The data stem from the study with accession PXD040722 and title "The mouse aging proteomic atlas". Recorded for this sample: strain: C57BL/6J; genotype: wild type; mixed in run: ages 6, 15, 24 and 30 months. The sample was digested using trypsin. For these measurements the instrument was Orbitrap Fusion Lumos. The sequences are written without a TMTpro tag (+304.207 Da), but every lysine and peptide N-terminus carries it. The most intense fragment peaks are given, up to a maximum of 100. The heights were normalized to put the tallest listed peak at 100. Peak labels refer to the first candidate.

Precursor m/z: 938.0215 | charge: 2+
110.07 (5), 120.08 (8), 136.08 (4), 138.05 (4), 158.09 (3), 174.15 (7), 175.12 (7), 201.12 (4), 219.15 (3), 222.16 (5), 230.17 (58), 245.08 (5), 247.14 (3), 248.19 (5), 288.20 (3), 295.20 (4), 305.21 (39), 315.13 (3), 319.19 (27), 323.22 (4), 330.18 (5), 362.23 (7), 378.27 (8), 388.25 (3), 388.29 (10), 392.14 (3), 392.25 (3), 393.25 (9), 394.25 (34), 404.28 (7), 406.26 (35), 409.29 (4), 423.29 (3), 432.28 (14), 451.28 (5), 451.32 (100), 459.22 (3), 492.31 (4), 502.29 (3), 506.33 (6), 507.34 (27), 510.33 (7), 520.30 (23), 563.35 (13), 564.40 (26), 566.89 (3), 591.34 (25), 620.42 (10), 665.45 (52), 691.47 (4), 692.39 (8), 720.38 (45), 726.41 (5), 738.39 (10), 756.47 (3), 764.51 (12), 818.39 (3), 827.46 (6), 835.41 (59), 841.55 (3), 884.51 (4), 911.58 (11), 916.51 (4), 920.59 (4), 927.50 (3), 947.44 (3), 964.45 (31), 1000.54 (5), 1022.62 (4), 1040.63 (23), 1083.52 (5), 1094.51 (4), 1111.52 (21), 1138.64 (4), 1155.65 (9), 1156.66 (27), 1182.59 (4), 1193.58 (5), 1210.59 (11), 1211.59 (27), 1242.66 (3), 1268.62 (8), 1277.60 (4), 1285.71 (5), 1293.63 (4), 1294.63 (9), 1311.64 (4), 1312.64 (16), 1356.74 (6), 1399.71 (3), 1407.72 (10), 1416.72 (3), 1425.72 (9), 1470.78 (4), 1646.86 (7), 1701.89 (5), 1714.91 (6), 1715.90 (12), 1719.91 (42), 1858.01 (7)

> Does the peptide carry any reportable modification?
Yes, it carries deamidation on N5.

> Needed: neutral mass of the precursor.
1874.028 Da, found by subtracting 1.00728 from the m/z and multiplying the difference by 2.

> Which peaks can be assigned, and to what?
451.32,y1
564.40,y2
665.45,y3
764.51,y4
911.58,y5
1040.63,y6
1155.65,y7
406.26,b1
520.30,b2
591.34,b3
720.38,b4
835.41,b5
964.45,b6
1111.52,b7
1210.59,b8
1311.64,b9
1022.62,y6-H2O
1138.64,y7-NH3
502.29,b2-H2O
818.39,b5-NH3
1293.63,b9-H2O
378.27,a1
492.31,a2
563.35,a3
692.39,a4
1083.52,a7
1182.59,a8
201.12,internal-VT
219.15,internal-FV-CO
245.08,internal-EN[Deamidated]
247.14,internal-FV
315.13,internal-NAE
392.14,internal-N[Deamidated]EF
120.08,imm. F
305.21,intact tag

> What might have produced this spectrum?
TNAEN[Deamidated]EFVTIK
Confidence: 99%